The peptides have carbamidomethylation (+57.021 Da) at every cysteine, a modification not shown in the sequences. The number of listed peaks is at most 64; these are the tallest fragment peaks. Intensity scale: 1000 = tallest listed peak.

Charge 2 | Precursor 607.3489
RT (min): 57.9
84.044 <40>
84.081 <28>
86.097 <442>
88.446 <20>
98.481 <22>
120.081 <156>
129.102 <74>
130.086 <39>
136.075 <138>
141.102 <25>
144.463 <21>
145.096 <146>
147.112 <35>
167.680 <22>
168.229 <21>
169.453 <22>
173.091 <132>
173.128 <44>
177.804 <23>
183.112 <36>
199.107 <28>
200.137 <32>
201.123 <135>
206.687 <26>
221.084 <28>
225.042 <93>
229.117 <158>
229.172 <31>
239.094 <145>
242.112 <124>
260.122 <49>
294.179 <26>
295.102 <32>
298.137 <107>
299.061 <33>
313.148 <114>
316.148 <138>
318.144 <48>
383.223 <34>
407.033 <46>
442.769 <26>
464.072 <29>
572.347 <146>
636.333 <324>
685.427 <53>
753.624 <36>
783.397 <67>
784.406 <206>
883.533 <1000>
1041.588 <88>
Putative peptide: TASAPTLGGLLGR, probability 90%
PTMs: none
Elemental formula: C52H92N16O17
Calculated mass: 1212.6826 Da
Precursor mass error: +0.5 ppm
Matched intensity: 48%
Bond coverage: 5 of 12
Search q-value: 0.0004
Measured neutral mass: 1212.683 Da
Residues the ladder does not order: T1-A2, P5-T6, G8-R13
What each peak is:
mz,ion
86.097,Imm-L/I
145.096,a2
173.091,b2
199.107,internal PT
242.112,b3-H2O
260.122,b3
313.148,b4-H2O
383.223,internal APTL
572.347,y6
685.427,y7
883.533,y9
1041.588,y11

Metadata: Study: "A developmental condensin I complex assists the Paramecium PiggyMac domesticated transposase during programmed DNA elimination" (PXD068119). Taxon: Paramecium tetraurelia. Protease used: trypsin. The instrument was timsTOF Pro 2.